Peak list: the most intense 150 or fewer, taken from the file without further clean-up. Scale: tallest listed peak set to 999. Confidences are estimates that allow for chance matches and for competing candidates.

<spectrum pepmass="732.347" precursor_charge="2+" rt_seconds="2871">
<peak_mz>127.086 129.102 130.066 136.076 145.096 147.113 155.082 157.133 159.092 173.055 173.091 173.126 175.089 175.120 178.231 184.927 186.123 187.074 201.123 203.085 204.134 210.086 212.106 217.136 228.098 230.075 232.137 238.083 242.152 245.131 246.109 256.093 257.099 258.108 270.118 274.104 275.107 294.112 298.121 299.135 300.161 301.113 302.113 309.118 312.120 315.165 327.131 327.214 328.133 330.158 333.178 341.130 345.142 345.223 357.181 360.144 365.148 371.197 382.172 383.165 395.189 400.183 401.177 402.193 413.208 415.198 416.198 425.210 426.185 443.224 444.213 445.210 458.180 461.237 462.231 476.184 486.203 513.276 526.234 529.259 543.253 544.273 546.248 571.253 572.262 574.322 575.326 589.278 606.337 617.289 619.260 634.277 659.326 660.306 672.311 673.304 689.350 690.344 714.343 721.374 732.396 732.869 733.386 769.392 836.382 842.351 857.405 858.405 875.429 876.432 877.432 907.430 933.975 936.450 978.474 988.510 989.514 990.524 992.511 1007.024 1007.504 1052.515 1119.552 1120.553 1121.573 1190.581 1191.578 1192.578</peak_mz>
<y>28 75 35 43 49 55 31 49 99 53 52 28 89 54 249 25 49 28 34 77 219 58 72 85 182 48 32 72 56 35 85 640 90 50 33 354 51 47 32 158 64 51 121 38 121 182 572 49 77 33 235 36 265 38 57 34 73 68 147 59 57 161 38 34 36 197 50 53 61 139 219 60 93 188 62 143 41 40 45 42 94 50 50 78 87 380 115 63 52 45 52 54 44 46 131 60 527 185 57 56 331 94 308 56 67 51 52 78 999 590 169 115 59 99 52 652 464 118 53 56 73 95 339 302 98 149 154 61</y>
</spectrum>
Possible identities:
1) DGTAMLWDLQEGK [99%]
Molecular formula: C63H98N16O22S; Share of listed intensity explained: 63%; Protein match: Uncharacterized protein (I4F81_001190, A0ACC3BLG3); Neutral mass: 1462.679 Da
What each peak is: y7 875.43, y8 988.51, b3-H2O 256.09, y7+i 876.43, b4-H2O 327.13, y6 689.35, y8+i 989.51, y5 574.32, b3 274.10, y9 1119.55, y9+i 1120.55, b4 345.14, y3 333.18, y4-NH3 444.21, y2 204.13, int. LWD 415.20, y4 461.24, y3-H2O 315.17, y7+2i 877.43, y10+i 1191.58, y10 1190.58, b5 476.18, y4-H2O 443.22, int. WD 302.11, y8+2i 990.52, y5+i 575.33, Imm-W 159.09, b3-H2O+i 257.10, int. AM-CO 175.09, int. ML-CO 217.14, a3 246.11, b6-H2O 571.25, y7-NH3 858.41, b4-H2O+i 328.13, int. AM 203.09, y1-H2O 129.10, int. LQE 371.20, y10+2i 1192.58, int. LQ 242.15, y1 147.11, b2 173.06, int. TA 173.09, b3+i 275.11, int. LWD+i 416.20, int. QE 258.11, y2-H2O 186.12, int. TA-CO 145.10, int. ML 245.13, int. TA-H2O 155.08

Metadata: Organism: Pyropia haitanensis. Experimental condition: material: thalli; treatment: desiccation to 5% relative water content. Proteins were digested with trypsin. Fragmentation: HCD; instrument: Orbitrap Fusion Lumos.